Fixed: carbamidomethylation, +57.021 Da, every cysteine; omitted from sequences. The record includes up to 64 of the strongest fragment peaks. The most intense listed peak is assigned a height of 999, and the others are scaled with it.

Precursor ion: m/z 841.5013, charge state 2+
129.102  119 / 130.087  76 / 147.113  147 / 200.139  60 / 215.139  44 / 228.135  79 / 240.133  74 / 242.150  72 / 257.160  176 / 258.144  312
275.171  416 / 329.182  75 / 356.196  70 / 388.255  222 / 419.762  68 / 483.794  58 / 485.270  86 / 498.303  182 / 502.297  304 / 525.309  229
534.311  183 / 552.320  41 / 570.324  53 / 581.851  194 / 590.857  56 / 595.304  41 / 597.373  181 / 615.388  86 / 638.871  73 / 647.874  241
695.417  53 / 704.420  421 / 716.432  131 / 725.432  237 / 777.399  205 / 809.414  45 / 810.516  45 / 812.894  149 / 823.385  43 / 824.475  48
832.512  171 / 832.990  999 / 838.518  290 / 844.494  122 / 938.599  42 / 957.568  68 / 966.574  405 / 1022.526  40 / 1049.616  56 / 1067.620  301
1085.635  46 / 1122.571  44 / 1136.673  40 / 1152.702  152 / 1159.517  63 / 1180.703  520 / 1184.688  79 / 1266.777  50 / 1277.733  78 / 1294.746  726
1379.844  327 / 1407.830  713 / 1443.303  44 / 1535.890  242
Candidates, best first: {"RVLEVQLQTLNIQK": "99%"}
PTMs: none | Molecular formula: C74H132N22O22 | Mass error: -0.4 ppm | Bond coverage: 10 of 13 | Residues the ladder does not order: R1-E4
What each peak is:
  129.102 y1-H2O
  130.087 y1-NH3
  147.113 y1
  200.139 int. VQ-CO
  215.139 int. TL
  228.135 int. VQ
  242.150 int. QL
  257.160 y2-H2O
  258.144 y2-NH3
  275.171 y2
  329.182 int. TLN
  356.196 int. NIQ
  388.255 y3
  419.762 b7²⁺
  483.794 b8²⁺
  485.270 y4-NH3
  498.303 b4
  502.297 y4
  525.309 b9-H2O²⁺
  534.311 b9²⁺
  581.851 b10-H2O²⁺
  590.857 b10²⁺
  597.373 b5
  615.388 y5
  638.871 b11-H2O²⁺
  647.874 b11²⁺
  695.417 b12-H2O²⁺
  704.420 b12²⁺
  716.432 y6
  725.432 b6
  810.516 a7
  832.990 precursor-NH3²⁺
  838.518 b7
  844.494 y7
  957.568 y8
  966.574 b8
  1049.616 b9-H2O
  1067.620 b9
  1085.635 y9
  1180.703 b10
  1184.688 y10
  1277.733 b11-NH3
  1294.746 b11
  1379.844 a12
  1407.830 b12
  1535.890 b13

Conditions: Experimental condition: run type: standard. The method of fragmentation was HCD. Material: synthetic peptides.